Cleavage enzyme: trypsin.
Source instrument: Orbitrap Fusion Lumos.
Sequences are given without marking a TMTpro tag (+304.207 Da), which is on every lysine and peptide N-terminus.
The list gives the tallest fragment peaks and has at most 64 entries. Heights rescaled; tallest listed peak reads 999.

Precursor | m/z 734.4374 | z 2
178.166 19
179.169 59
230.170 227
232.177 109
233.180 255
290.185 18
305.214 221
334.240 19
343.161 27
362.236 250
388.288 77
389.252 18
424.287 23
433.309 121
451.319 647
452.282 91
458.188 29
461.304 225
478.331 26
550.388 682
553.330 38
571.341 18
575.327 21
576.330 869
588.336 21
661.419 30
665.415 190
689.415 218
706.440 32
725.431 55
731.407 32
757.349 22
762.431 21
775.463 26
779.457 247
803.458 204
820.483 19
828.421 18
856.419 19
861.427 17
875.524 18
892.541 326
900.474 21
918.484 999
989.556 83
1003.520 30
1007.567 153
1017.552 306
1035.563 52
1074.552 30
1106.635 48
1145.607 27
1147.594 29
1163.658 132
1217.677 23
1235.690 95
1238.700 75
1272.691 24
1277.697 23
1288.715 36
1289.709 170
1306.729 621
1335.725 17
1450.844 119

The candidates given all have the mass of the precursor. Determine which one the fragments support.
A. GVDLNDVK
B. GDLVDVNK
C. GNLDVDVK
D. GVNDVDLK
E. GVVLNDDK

A fits best. Totals of matched b and y ions: 14 for A, 6 for B, 8 for C, 6 for D and 6 for E.

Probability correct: 99%
Annotation: b6 (918.484), b3 (576.330), y2 (550.388), y1 (451.319), y5 (892.541), b7 (1017.552), b1 (362.236), y4 (779.457), b2 (461.304), whole tag (305.214), b4 (689.415), b5 (803.458), y3 (665.415), y6 (1007.567), a2 (433.309), y6-H2O (989.556), precursor-H2O^2+ (725.431), y7 (1106.635), a4 (661.419), DLND internal (458.188), DLN internal (343.161), a5 (775.463), y4-NH3 (762.431), b6-H2O (900.474), a1 (334.240)